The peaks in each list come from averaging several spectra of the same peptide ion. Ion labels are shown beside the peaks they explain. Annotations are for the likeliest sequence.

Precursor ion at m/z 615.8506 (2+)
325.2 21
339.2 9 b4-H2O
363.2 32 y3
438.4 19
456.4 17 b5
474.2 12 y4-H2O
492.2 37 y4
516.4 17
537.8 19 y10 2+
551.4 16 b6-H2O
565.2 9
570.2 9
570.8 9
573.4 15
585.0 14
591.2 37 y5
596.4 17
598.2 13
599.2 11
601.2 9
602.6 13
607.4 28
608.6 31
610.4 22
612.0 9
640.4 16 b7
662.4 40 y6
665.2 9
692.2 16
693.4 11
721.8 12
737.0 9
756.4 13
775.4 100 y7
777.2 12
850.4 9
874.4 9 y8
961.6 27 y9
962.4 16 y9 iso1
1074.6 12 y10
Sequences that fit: {"VGISVIAVESEK": "99%"}
Modified residues: none | Molecular formula: C54H95N13O19 | Cleavages seen: 8 of 11 | Protein match: Peroxisomal bifunctional enzyme (ehhadh, Q6NYL3) | Location: 317-328 | Protein's organism: Danio rerio | Stretches of unproven order: V1-G2, S10-K12

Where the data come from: The analysed material came from Danio rerio. Frag. method: CID. MS2 resolution: low (0.5 m/z tolerance).